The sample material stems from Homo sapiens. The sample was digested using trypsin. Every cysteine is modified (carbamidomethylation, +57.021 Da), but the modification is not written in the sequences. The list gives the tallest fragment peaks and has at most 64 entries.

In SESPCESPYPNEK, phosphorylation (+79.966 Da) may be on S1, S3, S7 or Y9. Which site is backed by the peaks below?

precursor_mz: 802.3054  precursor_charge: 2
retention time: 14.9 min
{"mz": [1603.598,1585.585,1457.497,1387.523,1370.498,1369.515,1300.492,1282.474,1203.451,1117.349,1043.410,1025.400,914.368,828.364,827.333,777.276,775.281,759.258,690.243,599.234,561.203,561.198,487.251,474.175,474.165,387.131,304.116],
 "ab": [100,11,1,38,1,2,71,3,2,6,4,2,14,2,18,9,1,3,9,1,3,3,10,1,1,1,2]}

site: Y9 | peptide: SESPCESPY(ph)PNEK. The modification must be on Y9, not on S7, to fit b(7)+ at 777.276 and y(6)+ at 827.333. The fragment evidence, y(6)+ at 827.333, y(7)+ at 914.368 and y(10)+ at 1300.492, agrees with Y9 but not with S3. Supporting ion data: y(6)+ at 827.333, y(10)+ at 1300.492 and y(11)+ at 1387.523. Fit: Y9, not S1.

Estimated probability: 99%
Fragment assignments:
- 304.116: b(3)+
- 474.165: internal-ESPC
- 487.251: y(4)+
- 561.198: b(5)+
- 690.243: b(6)+
- 759.258: b(7)-H2O+
- 777.276: b(7)+
- 827.333: y(6)+
- 914.368: y(7)+
- 1025.400: y(8)-H2O+
- 1043.410: y(8)+
- 1117.349: b(9)+
- 1203.451: y(9)+
- 1282.474: y(10)-H2O+
- 1300.492: y(10)+
- 1369.515: y(11)-H2O+
- 1370.498: y(11)-NH3+
- 1387.523: y(11)+
- 1457.497: b(12)+
- 1603.598: precursor+